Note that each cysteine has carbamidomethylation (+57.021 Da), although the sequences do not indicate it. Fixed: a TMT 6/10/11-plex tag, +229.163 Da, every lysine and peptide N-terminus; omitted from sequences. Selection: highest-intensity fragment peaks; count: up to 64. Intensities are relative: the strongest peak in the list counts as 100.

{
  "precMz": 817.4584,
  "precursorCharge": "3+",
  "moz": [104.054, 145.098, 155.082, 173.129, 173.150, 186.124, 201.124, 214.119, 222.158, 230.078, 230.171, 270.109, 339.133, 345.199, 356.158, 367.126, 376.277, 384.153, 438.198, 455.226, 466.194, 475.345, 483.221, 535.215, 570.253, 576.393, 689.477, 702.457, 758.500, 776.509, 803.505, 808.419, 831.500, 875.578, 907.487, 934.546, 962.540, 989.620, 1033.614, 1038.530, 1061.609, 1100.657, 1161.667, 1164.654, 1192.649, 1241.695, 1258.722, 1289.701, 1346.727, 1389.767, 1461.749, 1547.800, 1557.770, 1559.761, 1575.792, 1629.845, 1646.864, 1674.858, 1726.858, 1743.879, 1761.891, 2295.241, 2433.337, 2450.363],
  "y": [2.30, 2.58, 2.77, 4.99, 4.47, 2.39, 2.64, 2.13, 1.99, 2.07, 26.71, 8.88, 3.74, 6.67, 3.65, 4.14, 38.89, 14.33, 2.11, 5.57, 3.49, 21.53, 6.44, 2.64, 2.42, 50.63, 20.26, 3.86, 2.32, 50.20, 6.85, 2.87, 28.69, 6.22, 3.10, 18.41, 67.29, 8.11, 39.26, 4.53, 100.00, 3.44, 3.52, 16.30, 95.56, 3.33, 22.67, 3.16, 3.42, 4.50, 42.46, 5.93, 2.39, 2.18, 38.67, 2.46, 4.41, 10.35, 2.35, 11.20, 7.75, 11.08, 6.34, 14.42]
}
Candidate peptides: {"DKEMVMPGDNVSITVK": "99%"}
Calculated mass: 2449.3529 Da | Intensity explained: 92% | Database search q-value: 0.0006 | Source protein: Elongation factor Tu (tuf1, Q0K5Z9) | Position in protein: 349-364 | Taxon: Cupriavidus necator | Measured neutral mass: 2449.353 Da
Peak assignments: {"y1": 376.277, "y2": 475.345, "y3": 576.393, "y4": 689.477, "y5": 776.509, "y6": 875.578, "y7": 989.620, "y9": 1161.667, "y10": 1258.722, "y11": 1389.767, "b1": 345.199, "b2": 702.457, "b3": 831.500, "b4": 962.540, "b5": 1061.609, "b6": 1192.649, "b7": 1289.701, "b8": 1346.727, "b9": 1461.749, "b10": 1575.792, "b11": 1674.858, "b12": 1761.891, "y5-H2O": 758.500, "y10-NH3": 1241.695, "b10-H2O": 1557.770, "b12-H2O": 1743.879, "a3": 803.505, "a4": 934.546, "a5": 1033.614, "a6": 1164.654, "a10": 1547.800, "a11": 1646.864, "parent": 2450.363, "internal PG": 155.082, "internal SI-CO": 173.129, "internal NV-CO": 186.124, "internal SI": 201.124, "internal NV": 214.119, "internal DN": 230.078, "internal PGD": 270.109, "internal PGDN": 384.153, "internal PGDNV": 483.221, "internal PGDNVS": 570.253, "immonium M": 104.054, "whole tag": 230.171}

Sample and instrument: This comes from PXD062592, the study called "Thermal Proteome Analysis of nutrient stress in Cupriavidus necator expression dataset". The sample under study is from Cupriavidus necator H16. Conditions of this sample: strain: H16; material: cells. Digested with trypsin. The experiment used Q Exactive as its mass spectrometer. Where isotope peaks gave a fragment's charge, it was converted to its singly charged m/z.